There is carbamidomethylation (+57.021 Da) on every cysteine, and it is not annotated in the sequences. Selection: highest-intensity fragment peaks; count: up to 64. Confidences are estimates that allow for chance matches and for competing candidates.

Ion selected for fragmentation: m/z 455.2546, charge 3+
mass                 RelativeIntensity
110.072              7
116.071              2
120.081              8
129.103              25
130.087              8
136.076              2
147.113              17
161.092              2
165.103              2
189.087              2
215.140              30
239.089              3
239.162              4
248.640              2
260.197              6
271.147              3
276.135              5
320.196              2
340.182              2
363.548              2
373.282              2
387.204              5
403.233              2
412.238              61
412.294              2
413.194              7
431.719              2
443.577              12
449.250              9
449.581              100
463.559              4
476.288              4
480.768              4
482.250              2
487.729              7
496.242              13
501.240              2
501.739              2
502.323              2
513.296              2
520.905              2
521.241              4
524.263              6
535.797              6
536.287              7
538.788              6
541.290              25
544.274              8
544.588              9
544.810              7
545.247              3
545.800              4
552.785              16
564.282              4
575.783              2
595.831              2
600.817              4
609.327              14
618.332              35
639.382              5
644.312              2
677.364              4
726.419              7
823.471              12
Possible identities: {"KFQHPSHELLK": "99%"}
Chemical formula: C63H98N18O16; Precursor error: +0.8 ppm; Intensity explained: 79%; Bonds covered: 9 of 10; Order taken from the database: F2-Q3
Identified fragments: 147.113 (y1); 260.197 (y2); 373.282 (y3); 502.323 (y4); 639.382 (y5); 320.196 (y5^2); 726.419 (y6); 823.471 (y7); 412.238 (y7^2); 480.768 (y8^2); 618.332 (y10^2); 541.290 (b4); 271.147 (b4^2); 431.719 (b7^2); 496.242 (b8^2); 552.785 (b9^2); 609.327 (b10^2); 129.103 (y1-18); 130.087 (y1-17); 403.233 (y7-18^2); 535.797 (y9-18^2); 536.287 (y9-17^2); 387.204 (b3-17); 524.263 (b4-17); 487.729 (b8-17^2); 544.274 (b9-17^2); 600.817 (b10-17^2); 513.296 (a4); 449.250 (parent-18^3); 449.581 (parent-17^3); 276.135 (int. FQ); 413.194 (int. FQH); 564.282 (int. PSHEL); 677.364 (int. PSHELL); 110.072 (immonium H); 120.081 (immonium F)

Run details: The sample analysed here came from Homo sapiens. Peptides were fragmented with HCD.